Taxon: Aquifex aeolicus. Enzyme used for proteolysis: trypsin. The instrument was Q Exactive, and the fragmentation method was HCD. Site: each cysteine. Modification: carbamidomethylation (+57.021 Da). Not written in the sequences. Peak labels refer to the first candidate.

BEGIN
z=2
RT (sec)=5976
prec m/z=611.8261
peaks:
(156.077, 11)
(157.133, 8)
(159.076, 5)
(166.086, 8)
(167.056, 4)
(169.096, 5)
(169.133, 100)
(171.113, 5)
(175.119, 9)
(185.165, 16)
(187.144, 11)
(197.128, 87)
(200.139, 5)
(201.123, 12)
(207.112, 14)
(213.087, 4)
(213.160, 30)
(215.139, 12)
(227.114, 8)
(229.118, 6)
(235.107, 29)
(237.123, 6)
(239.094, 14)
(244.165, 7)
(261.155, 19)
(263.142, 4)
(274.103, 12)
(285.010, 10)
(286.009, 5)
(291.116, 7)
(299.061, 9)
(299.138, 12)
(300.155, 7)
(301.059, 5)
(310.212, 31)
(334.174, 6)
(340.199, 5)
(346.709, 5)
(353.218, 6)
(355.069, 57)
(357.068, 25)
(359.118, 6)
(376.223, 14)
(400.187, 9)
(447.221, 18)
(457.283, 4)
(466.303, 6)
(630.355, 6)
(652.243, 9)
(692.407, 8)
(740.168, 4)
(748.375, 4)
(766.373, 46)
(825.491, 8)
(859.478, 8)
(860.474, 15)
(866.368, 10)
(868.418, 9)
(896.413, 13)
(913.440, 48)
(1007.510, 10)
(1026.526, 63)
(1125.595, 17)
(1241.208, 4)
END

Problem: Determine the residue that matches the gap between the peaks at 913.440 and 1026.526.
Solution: The residue matching the gap of 113.086 is leucine or isoleucine (L/I), residue mass 113.084.

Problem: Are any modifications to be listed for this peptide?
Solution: No modifications to list.

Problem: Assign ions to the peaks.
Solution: 169.133: a2, 185.165: VL-CO internal, 197.128: b2, 213.160: VL internal, 261.155: y2, 263.142: VY internal, 310.212: b3, 447.221: y4, 457.283: b4, 766.373: y7, 896.413: y8-NH3, 913.440: y8, 1026.526: y9, 1125.595: y10

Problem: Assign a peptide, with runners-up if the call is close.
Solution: PVLFGVYGENK [99%]

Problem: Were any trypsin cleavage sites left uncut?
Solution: Missed cleavages: none.

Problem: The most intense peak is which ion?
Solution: The signal at m/z 169.133 corresponds to a2, namely the first 2 residues (PV), charge 1+, minus CO.